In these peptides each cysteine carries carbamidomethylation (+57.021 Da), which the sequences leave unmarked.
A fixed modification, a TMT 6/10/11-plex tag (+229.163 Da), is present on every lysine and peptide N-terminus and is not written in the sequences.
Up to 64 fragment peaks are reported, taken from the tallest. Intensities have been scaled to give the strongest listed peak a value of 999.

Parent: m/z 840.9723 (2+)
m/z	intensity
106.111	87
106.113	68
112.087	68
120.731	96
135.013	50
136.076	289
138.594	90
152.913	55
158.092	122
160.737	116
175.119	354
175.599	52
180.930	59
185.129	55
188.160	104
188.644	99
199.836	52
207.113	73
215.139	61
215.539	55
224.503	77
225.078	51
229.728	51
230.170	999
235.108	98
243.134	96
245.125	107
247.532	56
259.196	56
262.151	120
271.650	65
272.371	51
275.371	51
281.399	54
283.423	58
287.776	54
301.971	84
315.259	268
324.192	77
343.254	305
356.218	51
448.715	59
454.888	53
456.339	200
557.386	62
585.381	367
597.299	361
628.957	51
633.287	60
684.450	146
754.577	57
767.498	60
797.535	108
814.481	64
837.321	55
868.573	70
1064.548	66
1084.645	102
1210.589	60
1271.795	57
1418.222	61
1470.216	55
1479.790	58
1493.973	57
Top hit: LIEVLATDYATSR (0.99)
PTMs: only the fixed ones
Chemical formula: C72[13C]4H126N17[15N]O24
Theoretical neutral mass: 1679.9297 Da
Error: +0.2 ppm
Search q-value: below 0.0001
Order not shown by the fragments: T7-D8, Y9-T11
Matched peaks:
imm(R-NH3): 112.087
imm(Y): 136.076
y1-NH3: 158.092
y1: 175.119
internal LA: 185.129
internal YA-CO: 207.113
internal IE-CO: 215.139
cleaved tag: 230.170
internal YA: 235.108
internal IE: 243.134
y2-NH3: 245.125
y2: 262.151
a1: 315.259
b1: 343.254
b2: 456.339
a3: 557.386
b3: 585.381
y5: 597.299
b4: 684.450
b5: 797.535
b6: 868.573
b8: 1084.645

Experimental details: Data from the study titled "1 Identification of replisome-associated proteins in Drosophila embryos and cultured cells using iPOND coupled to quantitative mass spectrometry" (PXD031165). Material from Drosophila melanogaster was analysed. Experimental condition: material: whole embryos; time: 3-5 h after egg laying (post-MZT); extract: iPOND streptavidin pull-down of EdU-labelled nascent chromatin; multiplexed conditions: EdU pulse and thymidine chase replicates. The digest was prepared with trypsin. The fragments were produced by HCD.